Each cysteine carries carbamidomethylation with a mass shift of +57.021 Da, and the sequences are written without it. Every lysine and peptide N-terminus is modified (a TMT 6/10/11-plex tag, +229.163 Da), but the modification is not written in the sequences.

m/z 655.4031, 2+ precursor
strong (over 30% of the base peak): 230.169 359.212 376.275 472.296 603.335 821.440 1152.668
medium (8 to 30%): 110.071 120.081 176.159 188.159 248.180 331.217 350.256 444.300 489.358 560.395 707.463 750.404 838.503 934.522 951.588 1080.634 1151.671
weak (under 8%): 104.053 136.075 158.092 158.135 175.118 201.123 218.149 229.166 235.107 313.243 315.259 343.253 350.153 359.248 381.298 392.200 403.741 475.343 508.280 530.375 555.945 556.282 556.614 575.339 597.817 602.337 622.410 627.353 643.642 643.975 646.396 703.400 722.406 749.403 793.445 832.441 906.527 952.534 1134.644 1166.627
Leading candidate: EIMFAIK
Confidence in the match: confident
Could also be: none found
Backbone bonds with an ion: 6 of 6 | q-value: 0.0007 | Precursor neutral mass: 1308.792 Da
Peaks accounted for:
376.275 y1
489.358 y2
560.395 y3
707.463 y4
838.503 y5
951.588 y6
359.212 b1
472.296 b2
603.335 b3
750.404 b4
821.440 b5
934.522 b6
359.248 y1-NH3
331.217 a1
444.300 a2
575.339 a3
722.406 a4
793.445 a5
906.527 a6
646.396 precursor-H2O++
350.153 int(MFA)
392.200 int(IMF)
104.053 imm(M)
120.081 imm(F)
230.169 tag ion

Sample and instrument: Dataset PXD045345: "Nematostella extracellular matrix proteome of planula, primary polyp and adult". The sample under study is from Nematostella vectensis. Mesoglea decellularized with N-lauryl-sarcosinate and water washes; proteins solubilized in 1 M DTT at 90 °C, TCA precipitated, SP3 trypsin digestion, TMT10plex labelling pooled as TMT9plex, offline high pH RP fractionation, LC-MS/MS on Q Exactive. Sample details: material: decellularized mesoglea (extracellular matrix). The digestion used trypsin. Measured on Q Exactive.